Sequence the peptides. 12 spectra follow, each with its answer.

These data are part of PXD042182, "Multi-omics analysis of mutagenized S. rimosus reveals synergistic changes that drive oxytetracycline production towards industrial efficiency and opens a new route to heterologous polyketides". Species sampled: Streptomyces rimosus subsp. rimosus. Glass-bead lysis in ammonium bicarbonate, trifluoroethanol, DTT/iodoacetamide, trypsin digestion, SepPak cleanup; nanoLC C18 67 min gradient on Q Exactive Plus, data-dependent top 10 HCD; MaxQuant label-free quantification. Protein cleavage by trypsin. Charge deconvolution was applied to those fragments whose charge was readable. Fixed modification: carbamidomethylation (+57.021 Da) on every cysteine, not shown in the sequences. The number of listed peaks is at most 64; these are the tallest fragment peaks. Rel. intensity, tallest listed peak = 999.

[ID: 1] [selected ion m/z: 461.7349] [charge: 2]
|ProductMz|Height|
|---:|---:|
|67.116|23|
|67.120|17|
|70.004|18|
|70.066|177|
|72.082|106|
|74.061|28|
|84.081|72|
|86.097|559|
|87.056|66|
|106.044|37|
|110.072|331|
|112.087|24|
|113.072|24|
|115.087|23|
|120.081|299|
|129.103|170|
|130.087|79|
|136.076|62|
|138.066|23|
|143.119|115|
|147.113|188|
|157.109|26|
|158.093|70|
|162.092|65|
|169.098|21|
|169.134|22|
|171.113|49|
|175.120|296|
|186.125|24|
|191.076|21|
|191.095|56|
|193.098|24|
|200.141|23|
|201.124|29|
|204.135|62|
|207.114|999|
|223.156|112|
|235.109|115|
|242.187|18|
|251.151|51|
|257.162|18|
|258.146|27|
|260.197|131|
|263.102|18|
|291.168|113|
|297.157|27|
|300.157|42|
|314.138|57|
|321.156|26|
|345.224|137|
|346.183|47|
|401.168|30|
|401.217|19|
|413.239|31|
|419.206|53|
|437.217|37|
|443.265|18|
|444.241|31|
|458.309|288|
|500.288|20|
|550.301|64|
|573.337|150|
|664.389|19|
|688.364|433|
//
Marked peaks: a(2) 207.114; immonium L/I 86.097; y(6) 688.364; immonium F 120.081; y(1) 175.120; y(4) 458.309; y(5) 573.337; y(3) 345.224; internal LG-CO 143.119; b(2) 235.109; y(1)-NH3 158.093; internal LG 171.113; internal DDLG 401.168; y(1)-H2O 157.109; immonium R-NH3 112.087; internal FD 263.102
Best match: SFDDLGIR
Confidence: near certain
Order not shown by the fragments: S1-F2, G6-I7

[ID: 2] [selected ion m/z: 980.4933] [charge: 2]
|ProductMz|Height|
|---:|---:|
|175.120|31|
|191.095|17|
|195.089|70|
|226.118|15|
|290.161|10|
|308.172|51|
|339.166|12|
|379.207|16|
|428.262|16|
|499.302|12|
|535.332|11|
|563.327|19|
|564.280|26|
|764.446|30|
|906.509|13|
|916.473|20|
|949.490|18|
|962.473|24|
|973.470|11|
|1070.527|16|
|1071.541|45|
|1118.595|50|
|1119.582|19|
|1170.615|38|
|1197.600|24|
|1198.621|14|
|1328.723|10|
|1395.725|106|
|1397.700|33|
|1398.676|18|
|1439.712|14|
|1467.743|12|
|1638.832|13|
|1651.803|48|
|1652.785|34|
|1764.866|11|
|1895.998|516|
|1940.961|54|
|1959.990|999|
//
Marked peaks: precursor 1959.990; y(12) 1118.595; y(1) 175.120; y(8) 764.446; y(4) 428.262; b(3)-H2O 226.118; y(10) 906.509; y(5) 499.302; y(14) 1328.723
Best match: TAAEDSGPLPDAAPPAAPGVR
Confidence: very likely
Order not shown by the fragments: T1-G7, P8-L9, P10-D11, P14-A16, P18-V20

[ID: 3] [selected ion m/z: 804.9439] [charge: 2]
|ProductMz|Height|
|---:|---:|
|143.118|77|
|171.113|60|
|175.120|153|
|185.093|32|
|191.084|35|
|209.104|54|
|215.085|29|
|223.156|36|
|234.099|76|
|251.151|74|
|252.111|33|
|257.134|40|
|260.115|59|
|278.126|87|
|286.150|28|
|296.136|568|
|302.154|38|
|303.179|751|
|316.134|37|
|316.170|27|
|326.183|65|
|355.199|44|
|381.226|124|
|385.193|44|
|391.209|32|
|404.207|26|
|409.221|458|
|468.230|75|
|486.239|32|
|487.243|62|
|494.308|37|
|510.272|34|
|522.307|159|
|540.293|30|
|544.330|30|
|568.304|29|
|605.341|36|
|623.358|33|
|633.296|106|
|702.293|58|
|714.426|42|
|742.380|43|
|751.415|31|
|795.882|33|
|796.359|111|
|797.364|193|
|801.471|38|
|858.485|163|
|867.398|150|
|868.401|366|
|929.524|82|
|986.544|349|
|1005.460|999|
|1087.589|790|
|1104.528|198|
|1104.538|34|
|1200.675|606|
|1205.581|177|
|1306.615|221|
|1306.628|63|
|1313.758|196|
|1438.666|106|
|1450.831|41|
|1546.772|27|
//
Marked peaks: y(13) 1087.589; y(14) 1200.675; b(3) 296.136; b(4) 409.221; y(12) 986.544; y(15) 1313.758; y(10) 858.485; b(5) 522.307; y(1) 175.120; a(4) 381.226; b(3)-H2O 278.126; y(11) 929.524; internal GI-CO 143.118; internal HL 251.151; internal GI 171.113; y(8) 714.426; y(16) 1450.831; y(9) 801.471; internal HL-CO 223.156; b(6)-H2O 605.341; b(6) 623.358; b(4)-H2O 391.209; b(8) 751.415; y(6) 544.330
Best match: GTHLITGAGSGIGAAVAR
Confidence: near certain
Order not shown by the fragments: G1-T2, G11-I12, G13-A17

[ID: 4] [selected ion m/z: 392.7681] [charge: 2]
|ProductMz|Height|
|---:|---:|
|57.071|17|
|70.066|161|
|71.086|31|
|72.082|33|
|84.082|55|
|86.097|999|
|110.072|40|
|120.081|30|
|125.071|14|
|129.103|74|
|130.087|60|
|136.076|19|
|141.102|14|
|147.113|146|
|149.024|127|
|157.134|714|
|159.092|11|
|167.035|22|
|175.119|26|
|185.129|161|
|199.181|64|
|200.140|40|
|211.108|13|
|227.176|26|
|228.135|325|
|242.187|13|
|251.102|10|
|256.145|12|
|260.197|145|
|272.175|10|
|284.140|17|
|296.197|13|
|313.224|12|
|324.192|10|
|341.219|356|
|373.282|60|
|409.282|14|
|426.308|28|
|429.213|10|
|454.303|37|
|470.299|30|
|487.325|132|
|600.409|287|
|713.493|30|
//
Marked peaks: immonium L/I 86.097; a(2) 157.134; internal LIN 341.219; internal IN 228.135; y(5) 600.409; b(2) 185.129; y(1) 147.113; y(2) 260.197; y(4) 487.325; y(1)-H2O 129.103; internal LI-CO 199.181; y(3) 373.282; y(1)-NH3 130.087; immonium K-NH3 84.082; internal IN-CO 200.140; internal LINL 454.303; y(6) 713.493; y(4)-NH3 470.299; internal LI 227.176; y(2)-H2O 242.187
Best match: ALINLIK
Confidence: near certain
Order not shown by the fragments: none

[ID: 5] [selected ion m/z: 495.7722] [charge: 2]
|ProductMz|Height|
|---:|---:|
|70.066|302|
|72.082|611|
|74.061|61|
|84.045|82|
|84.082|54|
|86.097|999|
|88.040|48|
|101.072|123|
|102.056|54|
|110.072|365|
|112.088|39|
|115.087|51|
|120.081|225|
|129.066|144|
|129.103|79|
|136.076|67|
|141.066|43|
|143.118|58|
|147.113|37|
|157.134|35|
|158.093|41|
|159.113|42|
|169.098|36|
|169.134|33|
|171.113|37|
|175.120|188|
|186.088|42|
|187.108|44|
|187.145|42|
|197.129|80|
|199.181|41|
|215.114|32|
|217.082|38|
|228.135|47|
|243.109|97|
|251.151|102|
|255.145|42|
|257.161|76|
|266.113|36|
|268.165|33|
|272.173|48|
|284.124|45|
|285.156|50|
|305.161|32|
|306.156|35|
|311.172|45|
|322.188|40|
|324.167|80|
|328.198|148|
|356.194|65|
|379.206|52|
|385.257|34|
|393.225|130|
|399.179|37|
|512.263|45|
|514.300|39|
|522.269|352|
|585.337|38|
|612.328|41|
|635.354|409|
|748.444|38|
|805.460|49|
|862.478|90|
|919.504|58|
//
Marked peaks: immonium L/I 86.097; y(5) 635.354; y(4) 522.269; immonium F 120.081; y(1) 175.120; a(5) 328.198; b(2) 129.066; y(3) 393.225; a(2) 101.072; b(4) 243.109; y(8) 862.478; immonium E-H2O 84.045; b(5) 356.194; y(9) 919.504; internal GL-CO 143.118; immonium E 102.056; internal GGGL 285.156; y(7) 805.460; internal GGL 228.135; b(3) 186.088; a(3) 158.093; y(2) 322.188; immonium R-NH3 112.088; y(6) 748.444; internal GL 171.113; a(4) 215.114; y(2)-NH3 305.161
Best match: AGGGLIEAFR
Confidence: near certain
Order not shown by the fragments: none

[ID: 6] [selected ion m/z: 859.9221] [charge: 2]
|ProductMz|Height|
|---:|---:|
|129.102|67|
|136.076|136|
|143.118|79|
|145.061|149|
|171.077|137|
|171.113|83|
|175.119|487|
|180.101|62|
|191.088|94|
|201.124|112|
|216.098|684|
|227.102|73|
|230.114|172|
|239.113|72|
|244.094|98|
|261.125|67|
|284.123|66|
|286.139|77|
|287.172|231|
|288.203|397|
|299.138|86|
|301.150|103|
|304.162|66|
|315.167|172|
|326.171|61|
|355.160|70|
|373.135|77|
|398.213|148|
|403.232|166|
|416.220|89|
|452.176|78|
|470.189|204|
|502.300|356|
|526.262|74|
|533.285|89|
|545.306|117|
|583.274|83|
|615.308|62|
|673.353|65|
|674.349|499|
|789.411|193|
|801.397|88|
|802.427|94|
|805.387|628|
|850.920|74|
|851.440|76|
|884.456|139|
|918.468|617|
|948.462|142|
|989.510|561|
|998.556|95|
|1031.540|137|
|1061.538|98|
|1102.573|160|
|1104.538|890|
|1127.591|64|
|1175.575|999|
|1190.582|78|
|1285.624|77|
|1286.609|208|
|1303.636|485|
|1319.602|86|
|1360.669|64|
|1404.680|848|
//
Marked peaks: y(11) 1175.575; y(10) 1104.538; y(13) 1404.680; b(3) 216.098; y(7) 805.387; y(8) 918.468; y(9) 989.510; y(6) 674.349; y(1) 175.119; y(12) 1303.636; y(4) 502.300; a(4) 287.172; y(12)-NH3 1286.609; internal TQ 230.114; b(4) 315.167; y(3) 403.232; b(2) 145.061; internal VT 201.124; internal TQA 301.150; internal AV 171.113; internal AV-CO 143.118; y(12)-H2O 1285.624; precursor-H2O^2+ 850.920; b(6)-H2O 526.262; y(2) 304.162; b(7) 615.308
Best match: SGAVTQADALMGDVVER
Confidence: near certain
Order not shown by the fragments: S1-G2, G12-D13

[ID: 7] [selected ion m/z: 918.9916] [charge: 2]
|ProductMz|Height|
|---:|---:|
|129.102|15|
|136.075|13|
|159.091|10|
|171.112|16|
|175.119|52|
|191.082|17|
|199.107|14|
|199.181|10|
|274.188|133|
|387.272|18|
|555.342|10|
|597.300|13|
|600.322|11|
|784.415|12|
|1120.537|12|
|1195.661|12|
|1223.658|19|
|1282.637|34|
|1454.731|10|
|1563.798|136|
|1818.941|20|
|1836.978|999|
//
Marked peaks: precursor 1836.978; b(15) 1563.798; y(2) 274.188; y(1) 175.119; y(13) 1282.637; b(12) 1223.658; y(5)-NH3 597.300; a(12) 1195.661; immonium W 159.091; b(4) 555.342
Best match: VLWRPGASGEAVPQDVR
Confidence: very likely
Order not shown by the fragments: V1-R4, P5-V12, P13-D15

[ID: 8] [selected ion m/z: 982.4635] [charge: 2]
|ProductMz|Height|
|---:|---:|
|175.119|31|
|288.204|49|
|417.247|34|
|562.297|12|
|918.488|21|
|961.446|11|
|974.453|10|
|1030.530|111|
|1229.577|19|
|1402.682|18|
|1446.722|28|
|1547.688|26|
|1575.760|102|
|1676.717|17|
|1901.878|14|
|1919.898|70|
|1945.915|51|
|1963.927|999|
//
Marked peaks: precursor 1963.927; y(9) 1030.530; y(14) 1575.760; y(2) 288.204; y(3) 417.247; y(1) 175.119; y(13) 1446.722; b(15) 1547.688; y(11)-NH3 1229.577; b(16) 1676.717
Best match: TTADETVTDAEAARDELR
Confidence: very likely
Order not shown by the fragments: T1-D4, T6-D9, A10-D15

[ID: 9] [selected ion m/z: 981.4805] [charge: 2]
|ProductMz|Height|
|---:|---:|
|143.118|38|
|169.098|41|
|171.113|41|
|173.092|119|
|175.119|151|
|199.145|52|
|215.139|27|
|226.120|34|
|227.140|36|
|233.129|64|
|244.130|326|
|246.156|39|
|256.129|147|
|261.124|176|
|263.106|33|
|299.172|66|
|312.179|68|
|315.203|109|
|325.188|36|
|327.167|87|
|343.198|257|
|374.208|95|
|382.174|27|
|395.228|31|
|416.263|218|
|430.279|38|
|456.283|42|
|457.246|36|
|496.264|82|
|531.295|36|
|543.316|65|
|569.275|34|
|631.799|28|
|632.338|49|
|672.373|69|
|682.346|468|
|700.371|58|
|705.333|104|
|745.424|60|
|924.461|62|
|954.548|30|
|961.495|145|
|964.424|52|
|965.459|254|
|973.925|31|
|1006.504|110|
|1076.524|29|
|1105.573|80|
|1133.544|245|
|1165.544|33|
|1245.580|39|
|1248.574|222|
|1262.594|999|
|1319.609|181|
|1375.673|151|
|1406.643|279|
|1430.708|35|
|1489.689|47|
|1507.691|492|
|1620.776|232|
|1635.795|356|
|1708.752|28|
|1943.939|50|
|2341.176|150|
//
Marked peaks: y(11) 1262.594; y(5) 682.346; y(14) 1635.795; y(8) 965.459; y(12) 1375.673; y(1) 175.119; b(3) 256.129; internal PYL 374.208; b(4) 327.167; y(4) 496.264; a(7) 672.373; a(4) 299.172; b(7) 700.371; y(11)-NH3 1245.580; internal GPA 226.120; b(6)-H2O 569.275; y(10) 1165.544; y(11)^2+ 631.799
Best match: TGPAPYLPAEPADWPHSR
Confidence: near certain
Order not shown by the fragments: T1-P3, P5-Y6, A9-E10, P11-D13, P15-S17

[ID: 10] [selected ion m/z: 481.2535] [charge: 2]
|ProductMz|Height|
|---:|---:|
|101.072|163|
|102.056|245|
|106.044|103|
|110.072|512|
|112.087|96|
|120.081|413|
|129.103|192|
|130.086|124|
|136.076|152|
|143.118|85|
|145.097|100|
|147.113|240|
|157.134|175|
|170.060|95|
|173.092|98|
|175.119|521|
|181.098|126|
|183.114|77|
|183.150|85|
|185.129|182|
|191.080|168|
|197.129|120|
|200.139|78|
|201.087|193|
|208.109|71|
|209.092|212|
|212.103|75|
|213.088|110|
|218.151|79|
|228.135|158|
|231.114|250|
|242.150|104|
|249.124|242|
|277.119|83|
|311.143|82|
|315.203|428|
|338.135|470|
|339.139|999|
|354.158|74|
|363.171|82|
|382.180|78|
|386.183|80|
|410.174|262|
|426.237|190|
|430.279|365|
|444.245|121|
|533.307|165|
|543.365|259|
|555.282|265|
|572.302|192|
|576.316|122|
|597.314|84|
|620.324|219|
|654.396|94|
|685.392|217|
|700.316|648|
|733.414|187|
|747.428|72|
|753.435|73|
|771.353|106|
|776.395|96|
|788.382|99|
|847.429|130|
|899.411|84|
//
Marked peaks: y(3) 315.203; immonium F 120.081; y(5)-NH3 555.282; a(1) 102.056; a(2) 249.124; y(1) 147.113; y(6) 685.392; y(1)-H2O 129.103; y(5) 572.302; y(4)-H2O 426.237; immonium Q 101.072; y(1)-NH3 130.086; y(4) 444.245; b(2) 277.119; y(2) 218.151; y(2)-H2O 200.139
Best match: EFLQEPAK
Confidence: near certain
Order not shown by the fragments: E1-F2

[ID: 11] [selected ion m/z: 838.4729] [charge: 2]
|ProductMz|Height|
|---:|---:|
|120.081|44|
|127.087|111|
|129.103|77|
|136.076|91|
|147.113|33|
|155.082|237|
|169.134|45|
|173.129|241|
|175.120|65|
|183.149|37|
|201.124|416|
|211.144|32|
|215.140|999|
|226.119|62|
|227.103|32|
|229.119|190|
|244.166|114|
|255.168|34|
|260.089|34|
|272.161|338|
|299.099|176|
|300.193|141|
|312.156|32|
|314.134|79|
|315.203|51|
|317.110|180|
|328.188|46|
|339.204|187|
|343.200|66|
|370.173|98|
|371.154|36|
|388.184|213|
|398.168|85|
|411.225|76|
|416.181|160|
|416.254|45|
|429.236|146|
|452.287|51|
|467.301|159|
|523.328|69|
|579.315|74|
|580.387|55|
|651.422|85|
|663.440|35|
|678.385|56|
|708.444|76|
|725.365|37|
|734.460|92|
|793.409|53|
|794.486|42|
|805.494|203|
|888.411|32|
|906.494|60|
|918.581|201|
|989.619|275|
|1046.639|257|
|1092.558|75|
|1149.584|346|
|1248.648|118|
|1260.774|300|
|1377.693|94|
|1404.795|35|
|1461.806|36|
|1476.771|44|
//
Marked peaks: y(2) 215.140; y(3) 272.161; y(13) 1260.774; a(5) 388.184; internal PLQ 339.204; b(4) 317.110; b(4)-H2O 299.099; b(5) 416.181; internal PLQK 467.301; b(5)-H2O 398.168; internal PVAALA 523.328; y(4) 343.200; internal AGP 226.119; internal PVAAL 452.287; y(9) 794.486; b(16) 1461.806; b(15) 1404.795; b(3) 260.089
Best match: DGSGVPLQKPVAALAGPV
Confidence: very likely
Order not shown by the fragments: D1-S3, P6-K9, P10-L14, P17-V18

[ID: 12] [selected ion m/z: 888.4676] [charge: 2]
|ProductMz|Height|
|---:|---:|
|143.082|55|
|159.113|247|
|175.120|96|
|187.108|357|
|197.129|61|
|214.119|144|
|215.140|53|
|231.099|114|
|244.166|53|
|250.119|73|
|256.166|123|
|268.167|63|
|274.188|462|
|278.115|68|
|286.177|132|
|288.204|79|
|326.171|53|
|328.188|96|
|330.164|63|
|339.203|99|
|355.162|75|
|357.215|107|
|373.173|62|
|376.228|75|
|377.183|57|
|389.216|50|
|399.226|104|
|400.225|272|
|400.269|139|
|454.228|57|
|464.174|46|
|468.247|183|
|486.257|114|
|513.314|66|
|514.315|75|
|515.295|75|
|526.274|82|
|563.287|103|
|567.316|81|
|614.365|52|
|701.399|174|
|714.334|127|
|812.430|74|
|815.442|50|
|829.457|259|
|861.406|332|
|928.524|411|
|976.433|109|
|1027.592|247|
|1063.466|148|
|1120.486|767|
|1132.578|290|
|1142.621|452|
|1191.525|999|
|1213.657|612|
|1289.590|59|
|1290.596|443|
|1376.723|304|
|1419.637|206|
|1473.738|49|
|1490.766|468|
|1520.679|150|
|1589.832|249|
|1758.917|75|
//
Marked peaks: y(11) 1213.657; y(13) 1490.766; y(10) 1142.621; y(8) 928.524; b(2) 187.108; y(12) 1376.723; b(4) 400.225; y(7) 829.457; y(14) 1589.832; y(9) 1027.592; a(2) 159.113; y(6) 701.399; internal VN 214.119; y(3) 400.269; b(3) 286.177; b(5) 563.287; y(4) 515.295; y(7)-NH3 812.430; internal NY-CO 250.119; internal NY 278.115; b(3)-H2O 268.167; internal VNY 377.183; y(2) 244.166; y(5) 614.365; y(13)-NH3 1473.738
Best match: SVVNYADVVQSVDRPK
Confidence: near certain
Order not shown by the fragments: S1-V2, P15-K16